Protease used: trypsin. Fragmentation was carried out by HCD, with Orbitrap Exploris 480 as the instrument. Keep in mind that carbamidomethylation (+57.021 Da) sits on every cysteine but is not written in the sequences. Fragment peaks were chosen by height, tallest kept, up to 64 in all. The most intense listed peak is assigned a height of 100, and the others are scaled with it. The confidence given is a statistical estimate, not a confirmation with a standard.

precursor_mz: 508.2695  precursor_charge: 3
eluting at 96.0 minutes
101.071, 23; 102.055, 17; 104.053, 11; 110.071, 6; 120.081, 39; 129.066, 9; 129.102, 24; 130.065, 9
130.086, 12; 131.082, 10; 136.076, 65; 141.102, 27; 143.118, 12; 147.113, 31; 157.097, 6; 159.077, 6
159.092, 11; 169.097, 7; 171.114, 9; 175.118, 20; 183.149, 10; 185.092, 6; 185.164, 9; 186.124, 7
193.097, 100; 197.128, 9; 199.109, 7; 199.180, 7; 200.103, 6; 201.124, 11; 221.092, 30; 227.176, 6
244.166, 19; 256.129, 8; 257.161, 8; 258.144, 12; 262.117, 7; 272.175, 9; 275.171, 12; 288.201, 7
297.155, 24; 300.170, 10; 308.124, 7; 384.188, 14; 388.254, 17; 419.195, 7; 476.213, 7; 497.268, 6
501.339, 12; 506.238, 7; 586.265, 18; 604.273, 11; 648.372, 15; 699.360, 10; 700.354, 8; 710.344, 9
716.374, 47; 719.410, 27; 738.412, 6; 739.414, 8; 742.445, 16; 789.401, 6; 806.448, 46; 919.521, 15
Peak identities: Q immonium = 101.071 | M immonium = 104.053 | y1-H2O = 129.102 | y1-NH3 = 130.086 | int(SA-CO) = 131.082 | Y immonium = 136.076 | int(PA-CO) = 141.102 | y1 = 147.113 | int(SP-CO) = 157.097 | int(SA) = 159.077 | int(PA) = 169.097 | int(SP) = 185.092 | a2 = 193.097 | int(IL-CO) = 199.180 | int(AQ) = 200.103 | int(IS) = 201.124 | b2 = 221.092 | int(IL) = 227.176 | int(SPA) = 256.129 | y2-H2O = 257.161 | y2-NH3 = 258.144 | y2 = 275.171 | int(PAQ) = 297.155 | b3 = 308.124 | int(SPAQ) = 384.188 | y3 = 388.254 | int(YSPA) = 419.195 | b5 = 476.213 | int(PAQIS) = 497.268 | y4 = 501.339 | b6-H2O = 586.265 | b6 = 604.273 | y5 = 648.372 | y6 = 719.410 | y7-CH4SO = 742.445 | y7 = 806.448 | y8 = 919.521
Match: GYSPAQISAM(ox)ILQK - firm
Theoretical neutral mass: 1521.7861 Da
Bond coverage: 11 of 13
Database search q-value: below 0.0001
Measured neutral mass: 1521.787 Da